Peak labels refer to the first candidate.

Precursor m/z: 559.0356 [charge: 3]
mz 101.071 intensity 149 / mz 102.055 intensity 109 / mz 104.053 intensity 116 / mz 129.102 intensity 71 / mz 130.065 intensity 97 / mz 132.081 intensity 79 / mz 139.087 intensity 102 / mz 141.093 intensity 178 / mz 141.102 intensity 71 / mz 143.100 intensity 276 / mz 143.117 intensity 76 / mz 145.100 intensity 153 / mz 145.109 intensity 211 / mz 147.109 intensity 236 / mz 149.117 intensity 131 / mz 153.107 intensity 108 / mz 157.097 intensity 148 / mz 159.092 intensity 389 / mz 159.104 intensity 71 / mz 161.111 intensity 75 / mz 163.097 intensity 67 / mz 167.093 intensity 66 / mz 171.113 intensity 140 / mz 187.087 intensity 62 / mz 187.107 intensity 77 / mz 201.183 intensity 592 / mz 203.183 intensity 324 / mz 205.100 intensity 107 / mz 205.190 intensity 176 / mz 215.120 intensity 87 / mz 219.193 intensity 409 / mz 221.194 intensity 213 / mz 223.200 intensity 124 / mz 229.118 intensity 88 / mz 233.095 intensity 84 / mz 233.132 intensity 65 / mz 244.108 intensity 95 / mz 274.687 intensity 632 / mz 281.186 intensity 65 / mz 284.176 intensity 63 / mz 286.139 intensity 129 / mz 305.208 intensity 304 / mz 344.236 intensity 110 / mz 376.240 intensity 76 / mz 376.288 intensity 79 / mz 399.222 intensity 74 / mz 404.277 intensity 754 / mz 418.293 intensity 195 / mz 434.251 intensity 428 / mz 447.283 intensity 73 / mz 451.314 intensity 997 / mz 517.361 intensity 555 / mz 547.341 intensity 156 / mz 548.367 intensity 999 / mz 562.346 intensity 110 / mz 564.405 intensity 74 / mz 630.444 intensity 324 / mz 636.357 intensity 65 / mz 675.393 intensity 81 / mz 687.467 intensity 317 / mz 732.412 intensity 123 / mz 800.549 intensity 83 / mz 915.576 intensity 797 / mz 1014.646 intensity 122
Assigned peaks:
451.314  y1 +K[+304.2054]
548.367  y2 +P
274.687  y2^2
404.277  b1 +[+304.2054]-V
517.361  b2 +L
630.444  b3 +L
687.467  b4 +G
800.549  b5 +L
915.576  b6 +D
1014.646  b7 +V
376.288  a1
143.117  int. LG-28
171.113  int. LG
229.118  int. LD
286.139  int. GLD
399.222  int. LGLD
305.208  tag ion
Peptide: [+304.2054]-VLLGLDVIPK[+304.2054] (confidence 99%)
Modifications: an iTRAQ 8-plex tag on the N-terminus and an iTRAQ 8-plex tag on K10 | Elemental formula: C65[13C]14H139N17[15N]2O19 | Calculated mass: 1674.0905 Da | Mass error: -3.3 ppm | Observed mass: 1674.085 Da | Residues the ladder does not order: none

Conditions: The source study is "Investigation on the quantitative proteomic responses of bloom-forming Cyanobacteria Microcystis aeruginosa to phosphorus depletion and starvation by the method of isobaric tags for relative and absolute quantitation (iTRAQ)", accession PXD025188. Taxonomy: Microcystis aeruginosa. Proteolysis: trypsin. Fragmentation was carried out by HCD, with Q Exactive HF as the instrument.